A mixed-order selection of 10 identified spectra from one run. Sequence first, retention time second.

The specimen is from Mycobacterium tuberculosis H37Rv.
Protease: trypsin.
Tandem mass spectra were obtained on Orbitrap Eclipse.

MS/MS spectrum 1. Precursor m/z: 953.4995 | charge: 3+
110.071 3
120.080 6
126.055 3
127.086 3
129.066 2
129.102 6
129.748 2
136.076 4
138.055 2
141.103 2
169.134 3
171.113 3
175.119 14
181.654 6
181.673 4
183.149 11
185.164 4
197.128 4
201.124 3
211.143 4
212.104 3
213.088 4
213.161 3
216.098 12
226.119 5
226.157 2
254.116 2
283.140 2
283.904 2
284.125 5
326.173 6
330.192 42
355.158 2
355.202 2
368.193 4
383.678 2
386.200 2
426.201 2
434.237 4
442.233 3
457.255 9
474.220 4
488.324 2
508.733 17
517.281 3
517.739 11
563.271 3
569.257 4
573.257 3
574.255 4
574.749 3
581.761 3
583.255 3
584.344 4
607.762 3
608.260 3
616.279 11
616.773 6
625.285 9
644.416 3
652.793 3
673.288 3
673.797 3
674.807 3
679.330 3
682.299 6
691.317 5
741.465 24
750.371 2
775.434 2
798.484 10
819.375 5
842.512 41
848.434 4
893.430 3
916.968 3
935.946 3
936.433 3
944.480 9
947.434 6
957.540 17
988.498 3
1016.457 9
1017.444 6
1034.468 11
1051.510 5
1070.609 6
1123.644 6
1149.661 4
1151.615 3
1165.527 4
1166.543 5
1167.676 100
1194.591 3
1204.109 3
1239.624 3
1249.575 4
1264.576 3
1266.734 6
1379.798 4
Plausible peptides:
* TNPDAAAHQQQSMVLVPIDTPGVTIVR - 99%
Explained peaks: 175.119: y1, 488.324: y4, 644.416: y6, 741.465: y7, 842.512: y8, 957.540: y9, 1070.609: y10, 1167.676: y11, 584.344: y11²⁺, 1266.734: y12, 216.098: b2, 1034.468: b10, 517.739: b10²⁺, 581.761: b11²⁺, 1249.575: b12, 625.285: b12²⁺, 1149.661: y11-H2O, 1016.457: b10-H2O, 1017.444: b10-NH3, 508.733: b10-H2O²⁺, 573.257: b11-NH3²⁺, 616.279: b12-H2O²⁺, 616.773: b12-NH3²⁺, 682.299: b13-NH3²⁺, 169.134: VP-CO internal, 183.149: PI-CO internal, 185.164: VL-CO internal, 197.128: VP internal, 201.124: VT internal, 211.143: PI internal, 212.104: NP internal, 213.088: PD internal, 213.161: VL internal, 284.125: PDA internal, 326.173: PID internal, 426.201: PDAAA internal, 110.071: Imm-H
Retention time: 103.9 min

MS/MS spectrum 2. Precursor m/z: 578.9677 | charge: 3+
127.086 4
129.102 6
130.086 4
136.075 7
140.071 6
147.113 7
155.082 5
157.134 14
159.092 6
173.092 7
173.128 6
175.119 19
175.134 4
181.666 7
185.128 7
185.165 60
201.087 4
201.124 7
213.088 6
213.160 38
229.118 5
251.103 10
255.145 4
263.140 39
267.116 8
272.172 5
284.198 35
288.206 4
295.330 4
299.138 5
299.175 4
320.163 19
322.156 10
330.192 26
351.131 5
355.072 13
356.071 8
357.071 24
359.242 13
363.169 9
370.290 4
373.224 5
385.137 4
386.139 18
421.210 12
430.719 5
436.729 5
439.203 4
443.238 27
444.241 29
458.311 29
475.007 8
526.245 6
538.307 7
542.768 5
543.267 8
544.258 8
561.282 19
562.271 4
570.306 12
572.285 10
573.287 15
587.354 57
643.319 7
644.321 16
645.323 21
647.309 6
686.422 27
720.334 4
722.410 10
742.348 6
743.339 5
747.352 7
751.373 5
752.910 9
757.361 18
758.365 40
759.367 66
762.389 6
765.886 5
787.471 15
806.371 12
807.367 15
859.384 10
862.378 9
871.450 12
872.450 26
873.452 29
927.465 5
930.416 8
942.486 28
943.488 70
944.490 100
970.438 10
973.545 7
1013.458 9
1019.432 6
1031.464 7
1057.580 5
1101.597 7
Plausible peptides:
* ETSSTKQDATVEVAIR - 99%
Explained peaks: 175.119: y1, 288.206: y2, 359.242: y3, 458.311: y4, 587.354: y5, 686.422: y6, 787.471: y7, 973.545: y9, 1101.597: y10, 752.910: y14²⁺, 439.203: b8²⁺, 213.088: b2-H2O, 859.384: b8-H2O, 930.416: b9-H2O, 1031.464: b10-H2O, 573.287: prec-NH3³⁺
Retention time: 49.6 min

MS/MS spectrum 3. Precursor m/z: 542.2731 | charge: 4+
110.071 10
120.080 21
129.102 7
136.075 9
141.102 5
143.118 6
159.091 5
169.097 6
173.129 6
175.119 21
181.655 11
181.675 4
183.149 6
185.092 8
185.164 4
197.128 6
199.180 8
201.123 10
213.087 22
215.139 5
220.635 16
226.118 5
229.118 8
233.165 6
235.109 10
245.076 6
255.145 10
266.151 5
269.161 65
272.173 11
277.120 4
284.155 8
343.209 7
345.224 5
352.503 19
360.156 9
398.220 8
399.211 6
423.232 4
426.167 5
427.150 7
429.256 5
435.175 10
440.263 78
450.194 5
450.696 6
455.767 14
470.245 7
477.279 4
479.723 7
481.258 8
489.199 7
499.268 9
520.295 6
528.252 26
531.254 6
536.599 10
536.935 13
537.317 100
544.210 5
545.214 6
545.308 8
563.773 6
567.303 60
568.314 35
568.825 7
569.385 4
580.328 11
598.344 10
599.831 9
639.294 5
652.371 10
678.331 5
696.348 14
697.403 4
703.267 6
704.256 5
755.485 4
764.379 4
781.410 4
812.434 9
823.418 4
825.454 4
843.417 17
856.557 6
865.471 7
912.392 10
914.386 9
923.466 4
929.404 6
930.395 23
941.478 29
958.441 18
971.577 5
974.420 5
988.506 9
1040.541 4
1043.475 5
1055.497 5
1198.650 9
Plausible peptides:
* FIHTVVDEVAPDFEPAHSR - 99%
Explained peaks: 175.119: y1, 399.211: y3, 470.245: y4, 567.303: y5, 284.155: y5²⁺, 696.348: y6, 843.417: y7, 958.441: y8, 479.723: y8²⁺, 1055.497: y9, 528.252: y9²⁺, 352.503: y9³⁺, 563.773: y10²⁺, 398.220: b3, 499.268: b4, 598.344: b5, 697.403: b6, 812.434: b7, 941.478: b8, 1040.541: b9, 678.331: y6-H2O, 481.258: b4-H2O, 580.328: b5-H2O, 923.466: b8-H2O, 233.165: a2, 360.156: PDF internal, 489.199: PDFE internal, 110.071: Imm-H, 120.080: Imm-F
Retention time: 103.8 min

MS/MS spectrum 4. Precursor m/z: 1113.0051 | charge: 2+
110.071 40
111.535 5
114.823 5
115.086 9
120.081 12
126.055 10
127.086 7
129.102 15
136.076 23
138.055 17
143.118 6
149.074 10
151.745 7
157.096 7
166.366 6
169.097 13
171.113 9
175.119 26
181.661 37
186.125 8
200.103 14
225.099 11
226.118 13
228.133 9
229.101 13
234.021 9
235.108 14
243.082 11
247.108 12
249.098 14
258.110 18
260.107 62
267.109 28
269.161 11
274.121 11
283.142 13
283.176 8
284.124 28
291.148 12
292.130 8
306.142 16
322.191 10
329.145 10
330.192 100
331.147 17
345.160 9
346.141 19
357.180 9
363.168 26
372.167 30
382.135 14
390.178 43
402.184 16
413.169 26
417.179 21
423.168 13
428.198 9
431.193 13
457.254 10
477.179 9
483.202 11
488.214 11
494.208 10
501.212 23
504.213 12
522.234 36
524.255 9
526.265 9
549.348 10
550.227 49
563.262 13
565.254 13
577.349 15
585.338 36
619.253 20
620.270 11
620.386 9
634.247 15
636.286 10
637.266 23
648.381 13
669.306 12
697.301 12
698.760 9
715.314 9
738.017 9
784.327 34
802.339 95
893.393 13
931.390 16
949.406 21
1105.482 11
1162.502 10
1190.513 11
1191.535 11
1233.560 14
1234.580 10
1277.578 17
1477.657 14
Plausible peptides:
* AAMQYAQEVAGGVFPADEHSF - 99%
Explained peaks: 390.178: y3, 634.247: y5, 802.339: y7, 949.406: y8, 1105.482: y10, 1162.502: y11, 1233.560: y12, 274.121: b3, 402.184: b4, 565.254: b5, 636.286: b6, 893.393: b8, 235.108: y2-H2O, 372.167: y3-H2O, 501.212: y4-H2O, 784.327: y7-H2O, 931.390: y8-H2O, 619.253: b6-NH3, 115.086: a2, 228.133: VAG internal, 284.124: PAD internal, 329.145: AQE internal, 331.147: AMQ internal, 357.180: QEV internal, 363.168: QYA internal, 382.135: DEH internal, 413.169: PADE internal, 423.168: MQY internal, 431.193: FPAD internal, 494.208: AMQY internal, 550.227: PADEH internal, 110.071: Imm-H, 120.081: Imm-F, 136.076: Imm-Y
Retention time: 101.1 min

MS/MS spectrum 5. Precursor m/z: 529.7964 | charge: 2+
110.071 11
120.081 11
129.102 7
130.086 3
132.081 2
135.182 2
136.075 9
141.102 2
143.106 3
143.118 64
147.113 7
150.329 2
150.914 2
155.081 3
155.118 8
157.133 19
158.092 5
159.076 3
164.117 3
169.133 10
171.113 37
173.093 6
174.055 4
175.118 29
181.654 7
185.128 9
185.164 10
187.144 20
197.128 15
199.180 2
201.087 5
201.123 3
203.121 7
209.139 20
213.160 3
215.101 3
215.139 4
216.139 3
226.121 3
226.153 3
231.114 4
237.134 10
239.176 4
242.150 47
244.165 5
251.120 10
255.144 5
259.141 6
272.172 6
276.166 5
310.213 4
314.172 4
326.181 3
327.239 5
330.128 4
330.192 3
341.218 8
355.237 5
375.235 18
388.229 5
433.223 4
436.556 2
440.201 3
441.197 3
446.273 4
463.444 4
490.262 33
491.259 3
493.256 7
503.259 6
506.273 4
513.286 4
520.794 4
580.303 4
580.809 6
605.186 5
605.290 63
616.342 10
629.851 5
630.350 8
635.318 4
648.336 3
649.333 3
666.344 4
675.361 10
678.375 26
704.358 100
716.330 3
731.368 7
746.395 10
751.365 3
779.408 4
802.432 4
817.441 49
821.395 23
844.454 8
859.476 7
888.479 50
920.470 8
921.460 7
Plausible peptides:
* GLALVDDVTR - 99%
Explained peaks: 175.118: y1, 276.166: y2, 375.235: y3, 490.262: y4, 605.290: y5, 704.358: y6, 817.441: y7, 888.479: y8, 171.113: b2, 242.150: b3, 355.237: b4, 158.092: y1-NH3, 259.141: y2-NH3, 666.344: b7-H2O, 143.118: a2, 327.239: a4, 520.794: prec-H2O²⁺, 157.133: LA-CO internal, 185.128: LA internal, 185.164: LV-CO internal, 201.123: VT internal, 213.160: LV internal, 215.101: VD internal, 330.128: VDD internal
Retention time: 79.4 min

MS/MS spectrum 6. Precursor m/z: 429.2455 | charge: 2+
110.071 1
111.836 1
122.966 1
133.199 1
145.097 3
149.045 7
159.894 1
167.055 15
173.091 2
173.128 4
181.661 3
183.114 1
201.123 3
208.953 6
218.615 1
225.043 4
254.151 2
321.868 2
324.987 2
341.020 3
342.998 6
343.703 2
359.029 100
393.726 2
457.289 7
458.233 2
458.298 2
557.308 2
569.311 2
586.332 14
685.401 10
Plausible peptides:
* ATVEGRPK - 99%
Explained peaks: 457.289: y4, 586.332: y5, 685.401: y6, 393.726: y7²⁺, 173.091: b2, 458.233: b5, 569.311: y5-NH3, 254.151: b3-H2O, 145.097: a2
Retention time: 16.3 min

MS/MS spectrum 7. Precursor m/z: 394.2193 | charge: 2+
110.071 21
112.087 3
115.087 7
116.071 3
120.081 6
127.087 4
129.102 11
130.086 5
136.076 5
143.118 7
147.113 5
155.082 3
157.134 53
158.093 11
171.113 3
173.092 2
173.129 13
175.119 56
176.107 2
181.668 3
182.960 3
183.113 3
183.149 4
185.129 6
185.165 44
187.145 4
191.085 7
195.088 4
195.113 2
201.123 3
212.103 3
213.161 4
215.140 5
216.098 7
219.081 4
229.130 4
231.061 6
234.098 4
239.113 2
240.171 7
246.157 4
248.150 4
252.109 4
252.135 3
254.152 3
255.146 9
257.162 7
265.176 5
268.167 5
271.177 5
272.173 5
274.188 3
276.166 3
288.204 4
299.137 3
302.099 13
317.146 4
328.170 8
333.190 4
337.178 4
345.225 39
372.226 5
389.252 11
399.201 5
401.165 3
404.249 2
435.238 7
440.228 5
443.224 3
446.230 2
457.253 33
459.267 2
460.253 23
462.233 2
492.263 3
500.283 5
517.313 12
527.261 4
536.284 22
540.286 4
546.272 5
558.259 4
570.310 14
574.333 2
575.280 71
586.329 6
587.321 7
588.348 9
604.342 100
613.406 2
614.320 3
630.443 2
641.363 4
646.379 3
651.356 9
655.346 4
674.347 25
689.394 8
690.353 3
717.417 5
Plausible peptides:
* LVDDAVR - 99%
Explained peaks: 175.119: y1, 274.188: y2, 345.225: y3, 460.253: y4, 575.280: y5, 674.347: y6, 213.161: b2, 158.093: y1-NH3, 257.162: y2-NH3, 443.224: y4-NH3, 558.259: y5-NH3, 185.165: a2, 302.099: DDA internal, 401.165: VDDA internal, 112.087: Imm-R-NH3
Looks chimeric with: VTAALTGR (2+), giving 201.123: b2, 333.190: y3, 517.313: y5, 588.348: y6, 689.394: y7
Retention time: 33.3 min

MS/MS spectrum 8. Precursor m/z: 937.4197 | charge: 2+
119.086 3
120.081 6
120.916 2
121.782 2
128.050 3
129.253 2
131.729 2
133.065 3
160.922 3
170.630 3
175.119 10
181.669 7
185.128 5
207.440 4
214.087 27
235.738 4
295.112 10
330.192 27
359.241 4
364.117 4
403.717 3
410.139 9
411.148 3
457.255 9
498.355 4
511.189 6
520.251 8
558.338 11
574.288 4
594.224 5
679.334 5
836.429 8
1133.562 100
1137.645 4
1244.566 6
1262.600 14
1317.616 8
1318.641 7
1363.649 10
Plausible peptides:
* FM[Oxidation]DTTEPAEYDQAALR - 99%
Explained peaks: 175.119: y1, 359.241: y3, 558.338: y5, 836.429: y7, 1133.562: y10, 1262.600: y11, 1363.649: y12, 295.112: b2, 410.139: b3, 511.189: b4, 594.224: b5-H2O, 185.128: AL internal, 364.117: M[Oxidation]DT internal, 120.081: Imm-F
Retention time: 64.8 min

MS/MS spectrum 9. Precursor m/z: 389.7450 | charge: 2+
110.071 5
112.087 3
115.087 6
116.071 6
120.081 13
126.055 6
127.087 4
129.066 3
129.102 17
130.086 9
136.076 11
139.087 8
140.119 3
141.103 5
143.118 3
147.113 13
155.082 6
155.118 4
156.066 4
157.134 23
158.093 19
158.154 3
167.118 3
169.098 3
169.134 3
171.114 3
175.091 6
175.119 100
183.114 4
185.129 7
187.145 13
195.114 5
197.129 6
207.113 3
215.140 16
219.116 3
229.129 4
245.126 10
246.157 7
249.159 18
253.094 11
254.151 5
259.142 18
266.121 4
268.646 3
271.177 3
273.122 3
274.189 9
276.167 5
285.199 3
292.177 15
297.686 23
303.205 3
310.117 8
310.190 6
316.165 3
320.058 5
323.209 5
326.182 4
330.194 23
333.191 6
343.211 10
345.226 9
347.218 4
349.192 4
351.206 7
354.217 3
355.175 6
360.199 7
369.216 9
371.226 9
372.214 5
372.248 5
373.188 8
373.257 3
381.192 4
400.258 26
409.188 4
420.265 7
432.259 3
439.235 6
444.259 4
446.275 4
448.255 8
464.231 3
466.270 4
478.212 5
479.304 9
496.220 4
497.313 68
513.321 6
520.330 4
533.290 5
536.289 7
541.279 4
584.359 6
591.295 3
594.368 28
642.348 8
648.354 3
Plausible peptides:
* LAPPPGVK - 99%
Explained peaks: 147.113: y1, 303.205: y3, 400.258: y4, 497.313: y5, 249.159: y5²⁺, 594.368: y6, 297.686: y6²⁺, 185.129: b2, 129.102: y1-H2O, 130.086: y1-NH3, 167.118: b2-H2O, 157.134: a2, 254.151: PGV internal, 349.192: PPPG internal, 351.206: PPGV internal
Retention time: 40.8 min

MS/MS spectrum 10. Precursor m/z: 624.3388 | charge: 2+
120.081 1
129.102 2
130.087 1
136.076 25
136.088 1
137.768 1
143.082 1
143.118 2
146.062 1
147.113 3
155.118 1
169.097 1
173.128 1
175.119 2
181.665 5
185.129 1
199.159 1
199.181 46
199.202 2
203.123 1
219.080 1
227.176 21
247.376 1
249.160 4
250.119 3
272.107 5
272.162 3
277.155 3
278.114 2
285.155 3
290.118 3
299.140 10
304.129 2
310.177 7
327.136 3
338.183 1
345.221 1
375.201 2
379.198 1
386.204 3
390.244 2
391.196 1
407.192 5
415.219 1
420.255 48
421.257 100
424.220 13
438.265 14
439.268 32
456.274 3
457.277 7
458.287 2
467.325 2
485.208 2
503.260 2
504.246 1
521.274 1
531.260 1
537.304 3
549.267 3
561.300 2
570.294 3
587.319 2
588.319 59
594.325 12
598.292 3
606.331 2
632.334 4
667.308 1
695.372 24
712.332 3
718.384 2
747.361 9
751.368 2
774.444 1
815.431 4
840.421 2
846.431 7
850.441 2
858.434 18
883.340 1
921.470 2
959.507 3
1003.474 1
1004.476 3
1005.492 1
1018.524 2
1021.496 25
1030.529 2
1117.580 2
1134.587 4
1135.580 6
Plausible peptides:
* ILYYTGINYK - 99%
Explained peaks: 147.113: y1, 310.177: y2, 424.220: y3, 537.304: y4, 594.325: y5, 695.372: y6, 858.434: y7, 1021.496: y8, 1134.587: y9, 227.176: b2, 390.244: b3, 129.102: y1-H2O, 130.087: y1-NH3, 407.192: y3-NH3, 840.421: y7-H2O, 1004.476: y8-NH3, 921.470: b8-NH3, 199.181: a2, 272.162: TGI internal, 285.155: GIN internal, 386.204: TGIN internal, 391.196: INY internal, 136.076: Imm-Y, 1135.580: y9 iso1
Looks chimeric with: MSALVDASDALR (2+), giving 175.119: y1, 219.080: b2, 290.118: b3, 561.300: y5, 632.334: y6, 747.361: y7, 846.431: y8, 1117.580: y11
Retention time: 81.7 min